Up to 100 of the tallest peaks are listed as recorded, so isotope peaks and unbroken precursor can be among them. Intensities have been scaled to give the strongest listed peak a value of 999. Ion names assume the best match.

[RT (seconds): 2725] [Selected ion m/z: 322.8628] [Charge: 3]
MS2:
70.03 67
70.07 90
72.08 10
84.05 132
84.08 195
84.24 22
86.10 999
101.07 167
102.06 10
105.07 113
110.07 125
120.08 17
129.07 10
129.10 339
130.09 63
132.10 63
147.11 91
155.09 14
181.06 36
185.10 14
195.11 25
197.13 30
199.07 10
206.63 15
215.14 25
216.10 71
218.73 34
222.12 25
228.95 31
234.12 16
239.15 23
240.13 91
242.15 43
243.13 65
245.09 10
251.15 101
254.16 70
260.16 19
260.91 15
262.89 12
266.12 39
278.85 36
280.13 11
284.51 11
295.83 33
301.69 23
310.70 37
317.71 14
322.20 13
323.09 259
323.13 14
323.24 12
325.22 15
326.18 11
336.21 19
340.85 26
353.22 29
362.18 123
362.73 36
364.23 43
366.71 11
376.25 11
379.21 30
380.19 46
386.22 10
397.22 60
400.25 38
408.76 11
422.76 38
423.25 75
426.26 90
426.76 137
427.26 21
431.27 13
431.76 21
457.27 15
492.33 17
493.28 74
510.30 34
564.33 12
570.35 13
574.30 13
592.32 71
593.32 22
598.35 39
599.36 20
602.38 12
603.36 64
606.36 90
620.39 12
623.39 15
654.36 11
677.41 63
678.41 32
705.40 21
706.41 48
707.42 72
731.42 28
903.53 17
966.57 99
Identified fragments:
- 132.10: y1
- 260.16: y2
- 397.22: y3
- 510.30: y4
- 623.39: y5
- 376.25: y6++
- 216.10: b2
- 457.27: b4
- 570.35: b5
- 707.42: b6
- 242.15: y2-H2O
- 243.13: y2-NH3
- 379.21: y3-H2O
- 380.19: y3-NH3
- 493.28: y4-NH3
- 606.36: y5-NH3
- 431.76: y7-NH3++
- 199.07: b2-NH3
- 326.18: b3-H2O
- 966.57: precursor
- 364.23: internal LLH
- 492.33: internal KLLH
- 84.05: imm Q-NH3
- 84.08: imm K-NH3
- 86.10: imm L/I
- 101.07: imm Q
- 110.07: imm H
Hits:
1. SQKLLHQL [secure, 99%]
PTMs: none
Formula: C43H75N13O12
Mass error: +0.8 ppm
Intensity explained: 45%
Backbone bonds with an ion: 6 of 7
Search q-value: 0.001
Observed mass: 965.567 Da
Stretches of unproven order: S1-Q2

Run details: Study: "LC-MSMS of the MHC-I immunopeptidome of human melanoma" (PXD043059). Species sampled: Homo sapiens. Conditions of this sample: extract: MHC class I immunoprecipitated peptides. Measurement was carried out with no protease digestion. MS used: orbitrap.